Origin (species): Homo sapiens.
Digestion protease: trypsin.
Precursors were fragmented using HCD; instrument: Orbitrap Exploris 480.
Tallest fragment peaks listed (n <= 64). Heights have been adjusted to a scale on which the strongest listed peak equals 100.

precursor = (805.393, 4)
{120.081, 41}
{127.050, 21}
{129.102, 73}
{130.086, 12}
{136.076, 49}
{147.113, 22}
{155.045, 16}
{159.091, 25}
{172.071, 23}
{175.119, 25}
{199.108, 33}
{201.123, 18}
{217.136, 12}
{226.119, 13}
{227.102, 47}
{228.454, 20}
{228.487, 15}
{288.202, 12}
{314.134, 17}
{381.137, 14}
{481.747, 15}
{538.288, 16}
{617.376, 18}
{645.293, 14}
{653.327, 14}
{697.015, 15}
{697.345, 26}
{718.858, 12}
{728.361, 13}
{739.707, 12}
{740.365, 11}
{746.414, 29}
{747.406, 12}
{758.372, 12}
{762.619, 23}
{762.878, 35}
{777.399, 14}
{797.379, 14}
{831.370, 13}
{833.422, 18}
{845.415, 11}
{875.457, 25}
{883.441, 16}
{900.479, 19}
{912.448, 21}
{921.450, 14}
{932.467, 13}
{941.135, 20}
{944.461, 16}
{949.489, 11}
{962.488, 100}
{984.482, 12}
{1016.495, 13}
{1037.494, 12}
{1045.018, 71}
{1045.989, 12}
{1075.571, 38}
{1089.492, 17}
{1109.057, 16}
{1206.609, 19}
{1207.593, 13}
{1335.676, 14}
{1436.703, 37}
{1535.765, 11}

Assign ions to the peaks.
b2-NH3 at 155.045, imm. W at 159.091, b2 at 172.071, y1 at 175.119, internal PE-CO at 199.108, internal SL at 201.123, internal PQ at 226.119, internal PE at 227.102, y2 at 288.202, internal PES at 314.134, b4-NH3 at 381.137, y9(2+) at 481.747, y10(2+) at 538.288, y6 at 617.376, internal PESSLM at 645.293, internal PQEQAV at 653.327, y19(3+) at 697.015, y19(3+) M+1 at 697.345, y13(2+) at 718.858, y20(3+) at 739.707, y7 at 746.414, y27(4+) at 762.619, y22(3+) at 845.415, y8 at 875.457, y17(2+) at 932.467, y25(3+) at 941.135, y9 at 962.488, y27(3+) at 1016.495, y19(2+) at 1045.018, y10 at 1075.571, y20(2+) at 1109.057, y11 at 1206.609, y12 at 1335.676, y13 at 1436.703, y14 at 1535.765

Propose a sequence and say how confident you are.
GNPESSLMWKPQEQAVTEMISEESGKGLR (firm, 99%)